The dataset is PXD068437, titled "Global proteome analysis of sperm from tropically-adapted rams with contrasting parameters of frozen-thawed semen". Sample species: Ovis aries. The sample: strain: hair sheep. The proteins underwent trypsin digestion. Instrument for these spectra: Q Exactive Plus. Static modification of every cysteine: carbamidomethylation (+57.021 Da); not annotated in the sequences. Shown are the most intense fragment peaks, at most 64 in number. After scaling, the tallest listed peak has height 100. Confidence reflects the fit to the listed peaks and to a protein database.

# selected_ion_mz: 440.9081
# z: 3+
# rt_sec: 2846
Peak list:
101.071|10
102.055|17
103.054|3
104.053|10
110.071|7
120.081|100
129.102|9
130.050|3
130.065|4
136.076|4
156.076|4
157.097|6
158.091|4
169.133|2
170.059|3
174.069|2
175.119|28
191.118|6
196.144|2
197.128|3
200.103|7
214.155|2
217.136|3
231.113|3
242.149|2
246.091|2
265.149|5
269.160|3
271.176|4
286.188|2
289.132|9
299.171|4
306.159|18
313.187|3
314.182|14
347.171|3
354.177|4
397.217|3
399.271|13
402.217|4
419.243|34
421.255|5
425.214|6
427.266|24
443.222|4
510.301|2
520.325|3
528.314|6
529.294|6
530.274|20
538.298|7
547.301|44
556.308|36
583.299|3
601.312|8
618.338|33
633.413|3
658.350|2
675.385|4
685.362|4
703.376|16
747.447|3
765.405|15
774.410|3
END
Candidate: KGGAIEFAQLMR
P(correct): 0.99
Runners-up: nothing close
Modified residues: none
Observed mass: 1319.702 Da
Order not fixed by the main ion series: K1-A4
Ion assignments: 175.119 y1, 306.159 y2, 419.243 y3, 547.301 y4, 618.338 y5, 765.405 y6, 314.182 b4, 427.266 b5, 556.308 b6, 703.376 b7, 774.410 b8, 158.091 y1-NH3, 289.132 y2-NH3, 402.217 y3-NH3, 529.294 y4-H2O, 530.274 y4-NH3, 601.312 y5-NH3, 538.298 b6-H2O, 685.362 b7-H2O, 443.222 b9-NH3++, 286.188 a4, 399.271 a5, 528.314 a6, 675.385 a7, 200.103 int. AQ, 214.155 int. QL-CO, 242.149 int. QL, 299.171 int. GGAI, 313.187 int. AQL, 347.171 int. FAQ, 101.071 immonium Q, 102.055 immonium E, 104.053 immonium M, 120.081 immonium F